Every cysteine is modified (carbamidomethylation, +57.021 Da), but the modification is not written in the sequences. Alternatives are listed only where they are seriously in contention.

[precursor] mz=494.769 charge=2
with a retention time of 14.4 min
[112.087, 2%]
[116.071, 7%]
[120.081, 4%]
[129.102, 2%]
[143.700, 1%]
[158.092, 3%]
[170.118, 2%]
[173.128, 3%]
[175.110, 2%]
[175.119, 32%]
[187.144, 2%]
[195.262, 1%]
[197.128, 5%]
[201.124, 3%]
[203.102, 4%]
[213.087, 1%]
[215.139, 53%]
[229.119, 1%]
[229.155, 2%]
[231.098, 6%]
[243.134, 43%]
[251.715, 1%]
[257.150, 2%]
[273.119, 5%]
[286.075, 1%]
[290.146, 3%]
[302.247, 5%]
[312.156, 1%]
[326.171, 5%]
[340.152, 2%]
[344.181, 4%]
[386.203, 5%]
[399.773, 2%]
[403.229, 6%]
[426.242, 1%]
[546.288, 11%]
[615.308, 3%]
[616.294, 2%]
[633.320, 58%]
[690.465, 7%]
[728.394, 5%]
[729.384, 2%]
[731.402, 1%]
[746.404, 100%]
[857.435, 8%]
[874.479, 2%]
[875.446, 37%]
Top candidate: IEISQ(deam)LER 0.95
PTMs: deamidation on Q5
Bonds covered: 5 of 7
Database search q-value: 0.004
Residues whose order the peaks leave open: Q5-E7
Matched peaks: {"y1": 175.119, "y4": 546.288, "y5": 633.320, "y6": 746.404, "y7": 875.446, "b2": 243.134, "y1-17": 158.092, "y5-18": 615.308, "y5-17": 616.294, "y6-18": 728.394, "y6-17": 729.384, "y7-18": 857.435, "a2": 215.139, "internal IS-28": 173.128, "internal IS": 201.124, "immonium R-17": 112.087}

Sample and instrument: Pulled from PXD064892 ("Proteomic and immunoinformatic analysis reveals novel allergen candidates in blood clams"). Protease used: trypsin. MS used: Orbitrap Exploris 240.